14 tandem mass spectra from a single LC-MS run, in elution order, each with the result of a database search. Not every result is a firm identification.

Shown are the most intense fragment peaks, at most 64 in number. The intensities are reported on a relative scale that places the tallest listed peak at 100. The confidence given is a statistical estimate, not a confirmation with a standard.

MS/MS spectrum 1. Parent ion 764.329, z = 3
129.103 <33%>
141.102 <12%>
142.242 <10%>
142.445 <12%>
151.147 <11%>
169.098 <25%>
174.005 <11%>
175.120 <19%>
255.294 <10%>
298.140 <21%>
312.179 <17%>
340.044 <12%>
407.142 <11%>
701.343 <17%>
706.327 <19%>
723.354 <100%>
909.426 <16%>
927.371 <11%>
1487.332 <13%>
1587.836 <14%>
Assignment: QSHPM(ox)DGTGASPAEADPNAEHR
Match probability: 60%
Peak assignments: [(175.120, "y1"), (312.179, "y2"), (723.354, "y6"), (909.426, "y8"), (927.371, "b9"), (706.327, "y6-NH3"), (141.102, "internal PA-CO"), (169.098, "internal PA"), (298.140, "internal PAE")]

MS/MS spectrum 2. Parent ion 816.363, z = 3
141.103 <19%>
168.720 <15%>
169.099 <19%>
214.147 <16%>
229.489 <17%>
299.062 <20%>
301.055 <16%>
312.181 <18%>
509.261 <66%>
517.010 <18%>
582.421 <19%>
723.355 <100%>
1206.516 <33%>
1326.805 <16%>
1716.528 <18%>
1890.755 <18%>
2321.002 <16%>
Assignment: RQSHPM(ox)DGTGASPAEADPNAEHR
Match probability: 60%
Peak assignments: [(312.181, "y2"), (723.355, "y6"), (509.261, "b4"), (141.103, "internal PA-CO"), (169.099, "internal PA")]

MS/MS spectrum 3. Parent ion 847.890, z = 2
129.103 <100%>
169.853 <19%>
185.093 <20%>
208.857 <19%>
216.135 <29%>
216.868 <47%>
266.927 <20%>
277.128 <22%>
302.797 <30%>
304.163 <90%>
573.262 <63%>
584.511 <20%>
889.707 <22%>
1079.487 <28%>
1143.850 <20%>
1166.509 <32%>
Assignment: SKGGQASSGSFQPGDER
Match probability: 90%
Peak assignments: [(304.163, "y2"), (573.262, "y5"), (1079.487, "y10"), (1166.509, "y11"), (216.135, "b2")]

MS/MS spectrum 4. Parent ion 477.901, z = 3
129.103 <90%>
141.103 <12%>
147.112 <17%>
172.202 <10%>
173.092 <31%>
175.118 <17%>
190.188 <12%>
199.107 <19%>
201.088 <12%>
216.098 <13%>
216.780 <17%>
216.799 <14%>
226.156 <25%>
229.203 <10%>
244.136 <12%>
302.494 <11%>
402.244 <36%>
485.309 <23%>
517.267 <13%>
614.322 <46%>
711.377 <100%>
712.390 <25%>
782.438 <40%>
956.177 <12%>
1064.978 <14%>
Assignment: EKSSM(ox)AAPPDNLR
Match probability: 99%
Peak assignments: [(175.118, "y1"), (402.244, "y3"), (517.267, "y4"), (614.322, "y5"), (711.377, "y6"), (173.092, "b3++")]

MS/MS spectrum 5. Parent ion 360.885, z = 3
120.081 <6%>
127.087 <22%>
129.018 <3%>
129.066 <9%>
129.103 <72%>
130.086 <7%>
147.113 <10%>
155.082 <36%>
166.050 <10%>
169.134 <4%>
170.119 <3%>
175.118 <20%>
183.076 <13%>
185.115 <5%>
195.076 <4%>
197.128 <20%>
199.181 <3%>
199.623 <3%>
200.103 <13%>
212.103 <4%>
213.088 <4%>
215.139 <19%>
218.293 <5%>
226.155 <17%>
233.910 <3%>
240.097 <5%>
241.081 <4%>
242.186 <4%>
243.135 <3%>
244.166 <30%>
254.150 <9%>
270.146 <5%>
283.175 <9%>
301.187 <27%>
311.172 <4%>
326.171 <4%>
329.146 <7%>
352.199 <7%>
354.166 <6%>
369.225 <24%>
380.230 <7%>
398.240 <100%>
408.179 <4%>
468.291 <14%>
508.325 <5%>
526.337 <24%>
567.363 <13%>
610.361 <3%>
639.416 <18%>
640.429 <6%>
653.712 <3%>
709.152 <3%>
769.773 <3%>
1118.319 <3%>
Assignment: AQEIIKPGPK
Match probability: 50%
Alternatives: AQEILKPGPK, probability 50%
These differ only by I and L, which have the same mass.
Peak assignments (best match): [(147.113, "y1"), (244.166, "y2"), (301.187, "y3"), (398.240, "y4"), (199.623, "y4++"), (526.337, "y5"), (639.416, "y6"), (200.103, "b2"), (329.146, "b3"), (129.103, "y1-H2O"), (130.086, "y1-NH3"), (226.155, "y2-H2O"), (283.175, "y3-H2O"), (380.230, "y4-H2O"), (183.076, "b2-NH3")]

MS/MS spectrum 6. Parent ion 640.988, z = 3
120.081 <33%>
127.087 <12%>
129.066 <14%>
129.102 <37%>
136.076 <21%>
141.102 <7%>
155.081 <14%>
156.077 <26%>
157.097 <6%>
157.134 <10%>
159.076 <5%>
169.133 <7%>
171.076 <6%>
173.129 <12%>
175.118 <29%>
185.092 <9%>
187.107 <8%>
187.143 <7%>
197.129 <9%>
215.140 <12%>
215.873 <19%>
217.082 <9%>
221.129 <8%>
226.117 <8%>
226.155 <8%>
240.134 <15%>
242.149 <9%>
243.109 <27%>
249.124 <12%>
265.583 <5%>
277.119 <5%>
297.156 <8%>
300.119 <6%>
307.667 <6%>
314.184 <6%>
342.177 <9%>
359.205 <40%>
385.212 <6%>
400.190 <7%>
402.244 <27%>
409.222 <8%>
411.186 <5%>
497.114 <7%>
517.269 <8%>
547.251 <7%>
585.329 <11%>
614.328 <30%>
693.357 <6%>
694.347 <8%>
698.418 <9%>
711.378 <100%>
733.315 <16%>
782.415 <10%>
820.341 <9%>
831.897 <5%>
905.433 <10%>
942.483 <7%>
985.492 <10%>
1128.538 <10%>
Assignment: GALTFEKSSM(ox)AAPPDNLR
Match probability: 90%
Peak assignments: [(175.118, "y1"), (402.244, "y3"), (517.269, "y4"), (614.328, "y5"), (307.667, "y5++"), (711.378, "y6"), (782.415, "y7"), (129.066, "b2"), (242.149, "b3"), (694.347, "y6-NH3"), (831.897, "y15-NH3++"), (240.134, "internal AAP"), (120.081, "Imm-F")]

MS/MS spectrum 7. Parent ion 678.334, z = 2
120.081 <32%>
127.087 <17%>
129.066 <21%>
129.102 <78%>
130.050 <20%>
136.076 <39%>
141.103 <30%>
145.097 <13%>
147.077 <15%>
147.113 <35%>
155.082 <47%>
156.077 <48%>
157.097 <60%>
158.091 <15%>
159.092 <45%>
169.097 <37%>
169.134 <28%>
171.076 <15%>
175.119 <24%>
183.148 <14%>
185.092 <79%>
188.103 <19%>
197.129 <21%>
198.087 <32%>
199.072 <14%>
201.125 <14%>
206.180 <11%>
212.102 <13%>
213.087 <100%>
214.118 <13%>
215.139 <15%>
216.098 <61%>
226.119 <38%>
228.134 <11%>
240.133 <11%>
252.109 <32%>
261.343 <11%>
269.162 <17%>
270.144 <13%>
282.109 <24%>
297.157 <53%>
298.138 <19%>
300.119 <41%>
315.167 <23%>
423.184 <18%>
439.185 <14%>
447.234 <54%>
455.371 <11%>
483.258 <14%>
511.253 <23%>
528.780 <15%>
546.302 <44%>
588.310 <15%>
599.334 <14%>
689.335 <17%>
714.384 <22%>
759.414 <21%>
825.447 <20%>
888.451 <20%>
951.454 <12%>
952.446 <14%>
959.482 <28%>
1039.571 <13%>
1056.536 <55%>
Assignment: SPDPAENVVGGWK
Match probability: 99%
Peak assignments: [(147.113, "y1"), (447.234, "y4"), (546.302, "y5"), (759.414, "y7"), (888.451, "y8"), (1056.536, "y10"), (528.780, "y10++"), (185.092, "b2"), (300.119, "b3"), (129.102, "y1-H2O"), (282.109, "b3-H2O"), (157.097, "a2"), (214.118, "internal VGG"), (298.138, "internal PAE"), (511.253, "internal PAENV"), (159.092, "Imm-W")]

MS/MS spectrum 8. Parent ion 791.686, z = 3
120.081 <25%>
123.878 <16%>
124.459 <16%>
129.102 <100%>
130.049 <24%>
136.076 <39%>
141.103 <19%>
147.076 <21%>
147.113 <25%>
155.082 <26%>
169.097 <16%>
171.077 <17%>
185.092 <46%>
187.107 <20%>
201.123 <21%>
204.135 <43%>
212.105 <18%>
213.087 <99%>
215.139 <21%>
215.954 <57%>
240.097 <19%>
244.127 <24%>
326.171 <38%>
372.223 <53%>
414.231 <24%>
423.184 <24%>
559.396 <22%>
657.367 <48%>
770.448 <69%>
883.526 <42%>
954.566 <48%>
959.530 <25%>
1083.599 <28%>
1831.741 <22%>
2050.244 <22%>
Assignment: IPDMEDDDDDEEAIIREPAGK
Match probability: 90%
Peak assignments: [(147.113, "y1"), (204.135, "y2"), (372.223, "y4"), (657.367, "y6"), (770.448, "y7"), (883.526, "y8"), (954.566, "y9"), (1083.599, "y10"), (326.171, "b3"), (129.102, "y1-H2O"), (187.107, "y2-NH3")]

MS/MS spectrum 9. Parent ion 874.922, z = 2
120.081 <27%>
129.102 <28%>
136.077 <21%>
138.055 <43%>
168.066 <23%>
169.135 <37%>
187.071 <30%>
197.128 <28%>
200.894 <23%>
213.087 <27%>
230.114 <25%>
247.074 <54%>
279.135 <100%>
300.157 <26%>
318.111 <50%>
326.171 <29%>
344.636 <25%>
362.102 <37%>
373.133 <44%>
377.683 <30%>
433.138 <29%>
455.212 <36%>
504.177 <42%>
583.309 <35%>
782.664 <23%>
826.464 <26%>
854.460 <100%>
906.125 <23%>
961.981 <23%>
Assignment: ADMDALPVEEKTGLPY
Match probability: 65%
Peak assignments: [(279.135, "y2"), (187.071, "b2"), (318.111, "b3"), (433.138, "b4"), (504.177, "b5"), (300.157, "internal DAL"), (326.171, "internal PVE"), (362.102, "internal DMD"), (455.212, "internal PVEE"), (583.309, "internal PVEEK"), (136.077, "Imm-Y")]

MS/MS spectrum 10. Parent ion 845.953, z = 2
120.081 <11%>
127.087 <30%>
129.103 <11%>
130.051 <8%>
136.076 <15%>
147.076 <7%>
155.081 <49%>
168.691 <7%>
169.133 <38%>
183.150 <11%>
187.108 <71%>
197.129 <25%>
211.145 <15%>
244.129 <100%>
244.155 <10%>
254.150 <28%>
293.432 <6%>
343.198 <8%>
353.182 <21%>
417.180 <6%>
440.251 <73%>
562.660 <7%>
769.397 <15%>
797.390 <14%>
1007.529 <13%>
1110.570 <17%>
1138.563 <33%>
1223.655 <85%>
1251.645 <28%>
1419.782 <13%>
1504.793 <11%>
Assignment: GAPARDTGAPIMIPVGPA
Match probability: 90%
Peak assignments: [(187.108, "y2"), (244.129, "y3"), (343.198, "y4"), (440.251, "y5"), (797.390, "b9"), (1007.529, "b11"), (1138.563, "b12"), (1251.645, "b13"), (1504.793, "b16"), (769.397, "a9"), (1110.570, "a12"), (1223.655, "a13"), (127.087, "internal GP-CO"), (155.081, "internal GP"), (169.133, "internal PV-CO"), (183.150, "internal PI-CO"), (197.129, "internal PV"), (211.145, "internal PI"), (254.150, "internal PVG")]

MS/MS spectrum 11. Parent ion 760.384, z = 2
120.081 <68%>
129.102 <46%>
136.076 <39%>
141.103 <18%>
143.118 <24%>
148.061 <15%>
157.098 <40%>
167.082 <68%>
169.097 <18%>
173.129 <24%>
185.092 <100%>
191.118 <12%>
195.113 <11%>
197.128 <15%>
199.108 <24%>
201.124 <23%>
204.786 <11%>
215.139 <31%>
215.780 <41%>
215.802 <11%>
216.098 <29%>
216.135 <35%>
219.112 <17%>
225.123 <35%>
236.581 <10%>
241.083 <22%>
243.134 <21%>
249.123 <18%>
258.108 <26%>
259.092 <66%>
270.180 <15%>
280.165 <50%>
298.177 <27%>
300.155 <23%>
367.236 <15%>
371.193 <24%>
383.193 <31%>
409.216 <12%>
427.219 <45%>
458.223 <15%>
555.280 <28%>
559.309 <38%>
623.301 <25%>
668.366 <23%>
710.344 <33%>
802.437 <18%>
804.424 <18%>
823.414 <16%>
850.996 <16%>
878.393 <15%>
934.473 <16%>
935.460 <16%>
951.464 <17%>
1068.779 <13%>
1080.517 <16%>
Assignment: AAPSIEQISKAFEE
Match probability: 90%
Peak assignments: [(148.061, "y1"), (623.301, "y5"), (710.344, "y6"), (823.414, "y7"), (951.464, "y8"), (1080.517, "y9"), (259.092, "y2-H2O"), (120.081, "Imm-F")]

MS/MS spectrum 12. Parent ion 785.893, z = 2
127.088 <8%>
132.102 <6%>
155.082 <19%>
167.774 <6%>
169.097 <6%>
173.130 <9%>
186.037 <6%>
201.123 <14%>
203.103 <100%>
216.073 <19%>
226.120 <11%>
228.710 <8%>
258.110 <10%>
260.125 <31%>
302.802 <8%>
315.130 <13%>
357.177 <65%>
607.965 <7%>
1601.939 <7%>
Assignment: TVEGQEVNFPLPGPS
Match probability: 85%
Peak assignments: [(203.103, "y2"), (260.125, "y3"), (357.177, "y4"), (201.123, "b2"), (173.130, "a2"), (127.088, "internal PG-CO"), (155.082, "internal PG"), (258.110, "internal QE"), (315.130, "internal EGQ")]

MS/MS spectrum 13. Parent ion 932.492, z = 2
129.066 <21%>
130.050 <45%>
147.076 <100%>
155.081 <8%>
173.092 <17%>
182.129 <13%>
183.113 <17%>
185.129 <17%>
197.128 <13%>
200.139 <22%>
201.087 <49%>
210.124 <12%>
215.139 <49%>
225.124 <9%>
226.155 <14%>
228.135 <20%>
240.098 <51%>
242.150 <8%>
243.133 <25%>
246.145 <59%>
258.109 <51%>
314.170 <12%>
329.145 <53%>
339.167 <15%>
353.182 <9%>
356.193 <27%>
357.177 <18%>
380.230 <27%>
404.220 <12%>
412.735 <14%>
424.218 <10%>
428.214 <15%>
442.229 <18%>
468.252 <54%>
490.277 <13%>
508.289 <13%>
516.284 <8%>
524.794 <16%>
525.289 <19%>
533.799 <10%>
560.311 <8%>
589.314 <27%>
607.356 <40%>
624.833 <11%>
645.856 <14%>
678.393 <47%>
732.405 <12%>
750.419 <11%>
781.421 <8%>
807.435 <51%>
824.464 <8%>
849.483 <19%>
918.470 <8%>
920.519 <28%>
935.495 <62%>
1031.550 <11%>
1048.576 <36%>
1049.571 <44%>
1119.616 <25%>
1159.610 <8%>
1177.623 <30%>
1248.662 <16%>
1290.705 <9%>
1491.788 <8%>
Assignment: ELPGPKQVAEQLAEQVQ
Match probability: 99%
Peak assignments: [(147.076, "y1"), (246.145, "y2"), (243.133, "b2"), (750.419, "b7"), (849.483, "b8"), (920.519, "b9"), (1049.571, "b10"), (525.289, "b10++"), (1177.623, "b11"), (589.314, "b11++"), (1290.705, "b12"), (645.856, "b12++"), (129.066, "y1-H2O"), (130.050, "y1-NH3"), (228.135, "y2-H2O"), (356.193, "y3-H2O"), (357.177, "y3-NH3"), (225.124, "b2-H2O"), (732.405, "b7-H2O"), (1031.550, "b10-H2O"), (516.284, "b10-H2O++"), (1159.610, "b11-H2O"), (215.139, "a2"), (314.170, "internal LAE"), (329.145, "internal AEQ"), (380.230, "internal PGPK"), (428.214, "internal QVAE"), (442.229, "internal AEQL"), (508.289, "internal PGPKQ"), (607.356, "internal PGPKQV")]

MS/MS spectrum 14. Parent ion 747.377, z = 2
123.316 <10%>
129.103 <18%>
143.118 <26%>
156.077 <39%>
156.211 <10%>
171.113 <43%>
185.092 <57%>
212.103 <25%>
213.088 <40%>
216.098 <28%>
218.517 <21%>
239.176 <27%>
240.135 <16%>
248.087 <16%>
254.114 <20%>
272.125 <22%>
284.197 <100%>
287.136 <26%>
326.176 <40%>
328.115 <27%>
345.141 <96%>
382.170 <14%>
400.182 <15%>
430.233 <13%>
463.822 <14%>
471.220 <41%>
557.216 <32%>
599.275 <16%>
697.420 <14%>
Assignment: GLLIPDLSQPDPND
Match probability: 60%
Peak assignments: [(248.087, "y2"), (345.141, "y3"), (557.216, "y5"), (171.113, "b2"), (284.197, "b3"), (328.115, "y3-NH3"), (143.118, "a2")]

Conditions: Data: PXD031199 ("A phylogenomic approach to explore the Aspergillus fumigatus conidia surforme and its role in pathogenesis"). The sample: material: conidial surface peptides (trypsin shaving); medium: potato dextrose agar. Proteolytic enzyme: trypsin. Run on Q Exactive HF.